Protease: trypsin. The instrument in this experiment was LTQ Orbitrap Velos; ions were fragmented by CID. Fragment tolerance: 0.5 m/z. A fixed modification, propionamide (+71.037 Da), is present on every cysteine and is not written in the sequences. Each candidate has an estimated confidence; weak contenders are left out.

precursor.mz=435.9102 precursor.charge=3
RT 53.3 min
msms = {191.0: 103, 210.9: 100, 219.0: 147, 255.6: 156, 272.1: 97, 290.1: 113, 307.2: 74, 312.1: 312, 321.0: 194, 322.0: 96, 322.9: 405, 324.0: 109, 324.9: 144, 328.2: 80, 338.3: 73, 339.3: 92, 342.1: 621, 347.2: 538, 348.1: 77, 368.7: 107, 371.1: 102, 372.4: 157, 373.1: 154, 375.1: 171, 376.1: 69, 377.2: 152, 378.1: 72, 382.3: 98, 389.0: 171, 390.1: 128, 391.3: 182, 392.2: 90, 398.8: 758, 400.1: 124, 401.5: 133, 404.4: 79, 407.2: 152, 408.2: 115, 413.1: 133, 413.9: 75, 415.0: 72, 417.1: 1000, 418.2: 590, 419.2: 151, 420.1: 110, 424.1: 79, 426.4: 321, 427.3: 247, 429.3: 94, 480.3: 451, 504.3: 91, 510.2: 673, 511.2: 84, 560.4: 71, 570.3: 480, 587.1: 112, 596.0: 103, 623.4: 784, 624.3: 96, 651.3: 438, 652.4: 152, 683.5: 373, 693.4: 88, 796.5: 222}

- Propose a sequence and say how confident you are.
  VSGINVILYGDR 0.99

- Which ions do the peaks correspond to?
  623.4: y5+
398.8: b8++
510.2: y4+
342.1: b7++
347.2: y3+
570.3: b6+
480.3: b9++
683.5: b7+
312.1: y5++
796.5: b8+
255.6: y4++
290.1: y2+
368.7: y6++
272.1: y2-H2O+
624.3: y5+ 13C
511.2: y4+ 13C
560.4: y10++

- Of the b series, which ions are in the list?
  b6, b7, b8 and b9.

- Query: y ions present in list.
  y2, y3, y4, y5, y6 and y10.

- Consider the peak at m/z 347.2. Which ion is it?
  Ion: y3+. m/z: 347.2. Corresponds to the last 3 residues (GDR), charge 1+.